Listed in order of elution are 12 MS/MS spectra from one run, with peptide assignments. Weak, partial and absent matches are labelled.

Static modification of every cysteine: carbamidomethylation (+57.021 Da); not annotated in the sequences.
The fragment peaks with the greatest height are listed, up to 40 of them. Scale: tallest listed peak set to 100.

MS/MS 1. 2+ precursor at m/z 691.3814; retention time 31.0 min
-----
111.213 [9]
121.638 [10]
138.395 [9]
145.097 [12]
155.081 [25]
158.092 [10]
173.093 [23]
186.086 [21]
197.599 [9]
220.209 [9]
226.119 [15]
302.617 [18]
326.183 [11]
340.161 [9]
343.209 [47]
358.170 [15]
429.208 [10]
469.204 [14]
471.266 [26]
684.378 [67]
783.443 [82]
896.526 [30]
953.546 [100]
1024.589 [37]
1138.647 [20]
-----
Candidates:
1) ATANAGLVNVQPAR | 0.99
Identified fragments: 343.209 -> y3; 471.266 -> y4; 684.378 -> y6; 783.443 -> y7; 896.526 -> y8; 953.546 -> y9; 1024.589 -> y10; 1138.647 -> y11; 173.093 -> b2; 358.170 -> b4; 429.208 -> b5; 158.092 -> y1-NH3; 326.183 -> y3-NH3; 155.081 -> b2-H2O; 226.119 -> b3-H2O; 340.161 -> b4-H2O; 469.204 -> b6-NH3; 145.097 -> a2; 186.086 -> int AN

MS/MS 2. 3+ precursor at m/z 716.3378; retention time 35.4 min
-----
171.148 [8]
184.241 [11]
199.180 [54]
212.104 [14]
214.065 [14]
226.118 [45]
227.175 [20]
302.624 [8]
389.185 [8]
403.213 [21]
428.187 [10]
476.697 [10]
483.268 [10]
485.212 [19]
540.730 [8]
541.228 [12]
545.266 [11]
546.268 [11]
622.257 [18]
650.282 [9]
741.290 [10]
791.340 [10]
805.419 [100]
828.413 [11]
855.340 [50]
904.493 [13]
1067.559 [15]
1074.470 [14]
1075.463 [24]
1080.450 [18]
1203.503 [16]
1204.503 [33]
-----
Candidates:
1) VDANHGM(ox)NPQYVPNSFVNK | 0.90
Identified fragments: 805.419 -> y7; 403.213 -> y7++; 904.493 -> y8; 1067.559 -> y9; 741.290 -> b7; 855.340 -> b8; 476.697 -> b9++; 1080.450 -> b10; 540.730 -> b10++; 622.257 -> b11++; 791.340 -> b8-CH4SO; 212.104 -> int NP; 226.118 -> int PQ

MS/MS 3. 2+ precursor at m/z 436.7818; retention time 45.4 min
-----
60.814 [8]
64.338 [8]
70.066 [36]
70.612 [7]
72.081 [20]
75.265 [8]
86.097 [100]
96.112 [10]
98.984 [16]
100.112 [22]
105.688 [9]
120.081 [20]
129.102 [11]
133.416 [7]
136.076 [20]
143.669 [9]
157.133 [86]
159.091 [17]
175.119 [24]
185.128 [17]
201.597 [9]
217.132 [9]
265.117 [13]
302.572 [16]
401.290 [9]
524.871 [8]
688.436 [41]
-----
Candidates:
1) AISSLIIR | 0.80
Identified fragments: 175.119 -> y1; 401.290 -> y3; 688.436 -> y6; 185.128 -> b2; 157.133 -> a2; 86.097 -> L/I immonium

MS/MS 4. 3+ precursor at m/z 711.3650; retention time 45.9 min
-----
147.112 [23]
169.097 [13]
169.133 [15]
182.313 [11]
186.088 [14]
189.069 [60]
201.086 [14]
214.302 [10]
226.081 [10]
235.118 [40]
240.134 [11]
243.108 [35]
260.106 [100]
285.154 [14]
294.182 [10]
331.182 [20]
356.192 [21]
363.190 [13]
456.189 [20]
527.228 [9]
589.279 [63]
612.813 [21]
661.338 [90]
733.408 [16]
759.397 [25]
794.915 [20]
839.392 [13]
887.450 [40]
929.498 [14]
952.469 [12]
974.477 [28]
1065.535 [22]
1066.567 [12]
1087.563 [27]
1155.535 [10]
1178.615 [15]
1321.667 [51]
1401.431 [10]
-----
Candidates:
1) MGAVNAAPVPHLSNALPESEK | 0.99
Identified fragments: 147.112 -> y1; 363.190 -> y3; 589.279 -> y5; 887.450 -> y8; 974.477 -> y9; 1087.563 -> y10; 612.813 -> y11++; 1321.667 -> y12; 661.338 -> y12++; 759.397 -> y14++; 794.915 -> y15++; 189.069 -> b2; 260.106 -> b3; 456.189 -> b5-NH3; 527.228 -> b6-NH3; 169.097 -> int AP; 186.088 -> int NA; 235.118 -> int PH; 240.134 -> int AAP; 285.154 -> int AVN; 294.182 -> int PVP; 356.192 -> int AVNA

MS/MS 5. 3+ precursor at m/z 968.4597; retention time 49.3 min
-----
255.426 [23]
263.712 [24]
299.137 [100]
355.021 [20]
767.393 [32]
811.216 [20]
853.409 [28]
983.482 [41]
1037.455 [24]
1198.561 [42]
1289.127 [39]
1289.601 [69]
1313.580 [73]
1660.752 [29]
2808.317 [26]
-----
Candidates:
1) YYGGWADKIHGQTIDTNSETLNYTR | 0.60
Identified fragments: 767.393 -> y6; 983.482 -> y8; 1198.561 -> y10; 1313.580 -> y11; 1289.127 -> y23++; 853.409 -> b15++; 1037.455 -> b9-NH3; 299.137 -> a2

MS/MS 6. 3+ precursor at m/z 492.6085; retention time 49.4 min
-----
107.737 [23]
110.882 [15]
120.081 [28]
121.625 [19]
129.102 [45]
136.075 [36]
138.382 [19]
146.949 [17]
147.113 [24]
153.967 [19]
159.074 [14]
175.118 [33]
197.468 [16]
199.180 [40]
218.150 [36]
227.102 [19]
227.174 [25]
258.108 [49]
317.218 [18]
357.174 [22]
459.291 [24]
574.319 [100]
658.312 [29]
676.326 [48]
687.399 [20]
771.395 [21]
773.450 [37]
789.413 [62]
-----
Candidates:
1) KPEYASLIDAAVAK | 0.99
Identified fragments: 147.113 -> y1; 218.150 -> y2; 317.218 -> y3; 459.291 -> y5; 574.319 -> y6; 687.399 -> y7; 676.326 -> b6; 789.413 -> b7; 129.102 -> y1-H2O; 658.312 -> b6-H2O; 771.395 -> b7-H2O; 159.074 -> int AS; 199.180 -> int LI-CO; 227.102 -> int PE; 227.174 -> int LI; 258.108 -> int DAA; 357.174 -> int DAAV; 136.075 -> Y immonium

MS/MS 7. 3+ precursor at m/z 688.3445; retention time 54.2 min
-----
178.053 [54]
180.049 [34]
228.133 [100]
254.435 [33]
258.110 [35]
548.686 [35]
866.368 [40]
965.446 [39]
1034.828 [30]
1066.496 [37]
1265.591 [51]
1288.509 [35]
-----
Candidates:
1) VQLLSEQAQTVDFEHYR | 0.90
Identified fragments: 866.368 -> y6; 965.446 -> y7; 1066.496 -> y8; 1265.591 -> y10; 228.133 -> b2; 258.110 -> int EQ

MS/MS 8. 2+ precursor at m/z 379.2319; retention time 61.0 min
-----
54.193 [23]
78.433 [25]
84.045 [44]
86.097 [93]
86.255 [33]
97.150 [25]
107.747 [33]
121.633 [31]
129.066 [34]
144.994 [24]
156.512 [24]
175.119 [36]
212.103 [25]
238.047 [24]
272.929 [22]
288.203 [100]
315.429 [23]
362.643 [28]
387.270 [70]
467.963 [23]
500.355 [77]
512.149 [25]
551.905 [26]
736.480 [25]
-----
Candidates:
1) GAEIIVR | 0.95
Identified fragments: 175.119 -> y1; 387.270 -> y3; 500.355 -> y4; 129.066 -> b2; 84.045 -> E-H2O immonium; 86.097 -> L/I immonium

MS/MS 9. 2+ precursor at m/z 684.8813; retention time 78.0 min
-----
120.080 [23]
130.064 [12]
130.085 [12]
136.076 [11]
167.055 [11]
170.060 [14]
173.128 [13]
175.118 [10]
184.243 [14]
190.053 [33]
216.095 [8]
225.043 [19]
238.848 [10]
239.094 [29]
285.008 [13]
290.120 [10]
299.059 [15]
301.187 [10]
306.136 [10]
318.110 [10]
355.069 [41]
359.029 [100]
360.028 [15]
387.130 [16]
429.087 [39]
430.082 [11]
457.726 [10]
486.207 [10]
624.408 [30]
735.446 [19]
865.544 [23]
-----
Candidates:
1) (ac)-M(ox)QSVLQPILGPK | 0.90
Identified fragments: 301.187 -> y3; 624.408 -> y6; 865.544 -> y8; 190.053 -> b1; 318.110 -> b2; 130.085 -> y1-NH3; 735.446 -> y7-NH3; 387.130 -> b3-H2O; 486.207 -> b4-H2O

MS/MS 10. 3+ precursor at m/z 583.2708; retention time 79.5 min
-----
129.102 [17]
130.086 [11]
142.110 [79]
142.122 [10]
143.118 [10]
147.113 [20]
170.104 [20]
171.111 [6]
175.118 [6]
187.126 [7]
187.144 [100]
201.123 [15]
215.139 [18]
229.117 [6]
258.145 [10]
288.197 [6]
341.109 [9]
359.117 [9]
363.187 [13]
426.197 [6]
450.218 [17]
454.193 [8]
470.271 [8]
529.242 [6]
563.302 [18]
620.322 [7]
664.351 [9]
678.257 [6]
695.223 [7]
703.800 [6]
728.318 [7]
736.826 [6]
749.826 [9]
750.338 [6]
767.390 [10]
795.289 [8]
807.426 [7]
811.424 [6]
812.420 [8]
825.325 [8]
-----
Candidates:
1) IDAYEGKSRM(ox)MSSEK | 0.55
2) IDAYEGKSRMM(ox)SSEK | 0.35
The site of the modification is ambiguous.
Identified fragments (top candidate): 147.113 -> y1; 363.187 -> y3; 450.218 -> y4; 229.117 -> b2; 736.826 -> b13++; 129.102 -> y1-H2O; 130.086 -> y1-NH3; 258.145 -> y2-H2O; 728.318 -> b13-NH3++; 201.123 -> a2

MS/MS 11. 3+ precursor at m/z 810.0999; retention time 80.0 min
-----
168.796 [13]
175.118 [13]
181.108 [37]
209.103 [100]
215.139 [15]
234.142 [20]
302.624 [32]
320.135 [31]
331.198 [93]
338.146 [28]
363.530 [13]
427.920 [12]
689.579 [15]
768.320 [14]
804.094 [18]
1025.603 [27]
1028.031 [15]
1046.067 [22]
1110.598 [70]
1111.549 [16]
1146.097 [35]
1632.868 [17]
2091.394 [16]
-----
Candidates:
1) HAETTVSAFLGLLRDTVANTPSK | 0.60
Identified fragments: 234.142 -> y2; 331.198 -> y3; 1046.067 -> y20++; 1110.598 -> y21++; 209.103 -> b2; 338.146 -> b3; 320.135 -> b3-H2O; 181.108 -> a2; 804.094 -> parent-H2O+++

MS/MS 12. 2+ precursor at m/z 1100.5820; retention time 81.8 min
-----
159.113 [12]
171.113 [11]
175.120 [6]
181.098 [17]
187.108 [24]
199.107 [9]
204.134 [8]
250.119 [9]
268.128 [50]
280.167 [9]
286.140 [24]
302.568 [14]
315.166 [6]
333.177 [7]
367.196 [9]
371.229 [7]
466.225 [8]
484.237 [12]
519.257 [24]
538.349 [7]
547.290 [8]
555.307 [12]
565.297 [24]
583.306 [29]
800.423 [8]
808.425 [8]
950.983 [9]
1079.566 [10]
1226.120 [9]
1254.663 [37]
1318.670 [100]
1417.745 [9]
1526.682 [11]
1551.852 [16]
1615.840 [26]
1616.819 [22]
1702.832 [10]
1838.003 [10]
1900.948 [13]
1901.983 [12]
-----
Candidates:
1) SVIPTSPTVPLLEM(ox)TVWEGK | 0.90
Identified fragments: 204.134 -> y2; 333.177 -> y3; 519.257 -> y4; 1318.670 -> y11; 1417.745 -> y12; 1615.840 -> y14; 808.425 -> y14++; 950.983 -> y17++; 187.108 -> b2; 315.166 -> y3-H2O; 1551.852 -> y14-CH4SO; 159.113 -> a2; 268.128 -> int PTS-H2O; 286.140 -> int PTS; 484.237 -> int PTSPT; 583.306 -> int PTSPTV

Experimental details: The sample was sourced from Aspergillus brasiliensis CBS 101740. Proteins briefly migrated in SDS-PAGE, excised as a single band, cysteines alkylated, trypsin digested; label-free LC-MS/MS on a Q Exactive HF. Experimental condition: strain: CBS 101740; material: conidia; treatment: pulsed light; dose: 1.24 J/cm2. Peptides were produced with trypsin as the protease. For these measurements the instrument was Q Exactive HF.